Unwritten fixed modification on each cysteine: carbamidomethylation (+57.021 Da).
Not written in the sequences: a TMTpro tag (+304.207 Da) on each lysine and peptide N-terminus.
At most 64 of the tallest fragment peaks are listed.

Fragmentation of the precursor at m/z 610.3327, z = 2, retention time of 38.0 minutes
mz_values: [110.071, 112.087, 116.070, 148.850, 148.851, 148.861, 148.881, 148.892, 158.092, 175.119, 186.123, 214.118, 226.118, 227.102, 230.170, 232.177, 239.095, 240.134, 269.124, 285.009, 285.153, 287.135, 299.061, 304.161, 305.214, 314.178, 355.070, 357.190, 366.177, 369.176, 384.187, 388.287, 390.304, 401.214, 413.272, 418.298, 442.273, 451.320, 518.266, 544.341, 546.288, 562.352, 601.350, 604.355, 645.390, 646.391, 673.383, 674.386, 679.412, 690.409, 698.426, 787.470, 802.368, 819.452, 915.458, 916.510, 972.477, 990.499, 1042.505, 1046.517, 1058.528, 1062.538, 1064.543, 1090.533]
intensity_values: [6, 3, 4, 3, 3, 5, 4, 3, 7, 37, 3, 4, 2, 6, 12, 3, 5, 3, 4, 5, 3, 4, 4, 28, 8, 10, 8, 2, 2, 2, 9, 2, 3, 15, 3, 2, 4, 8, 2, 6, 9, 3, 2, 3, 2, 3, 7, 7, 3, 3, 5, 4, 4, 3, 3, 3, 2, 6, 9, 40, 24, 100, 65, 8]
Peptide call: LGSQEPER [99%]
Formula: C45[13C]7H87N13[15N]2O18
Calculated mass: 1218.6529 Da
Precursor error: -1.7 ppm
Share of listed intensity explained: 25%
Protein match: Remodeling and spacing factor 1 (Rsf1, E9PWW9)
Residues: 348-355
Protein's organism: Mus musculus
Precursor neutral mass: 1218.651 Da
Residues whose order the peaks leave open: G2-S3
Fragment matches:
y1: 175.119
y2: 304.161
y3: 401.214
y3-NH3: 384.187
cleaved tag: 305.214
y1-NH3: 158.092
b4-NH3: 673.383
b3-H2O: 544.341
y7: 802.368
y2-NH3: 287.135
b3: 562.352
immonium R-NH3: 112.087
a1: 390.304
b4: 690.409
b6: 916.510
b5: 819.452
b1: 418.298

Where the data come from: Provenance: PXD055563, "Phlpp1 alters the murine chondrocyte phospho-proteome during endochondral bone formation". Source organism: Mus musculus. Conditions of this sample: material: chondrocytes; extract: total protein (unenriched); fraction: 07. Protease: trypsin. The instrument used was Orbitrap Fusion Lumos.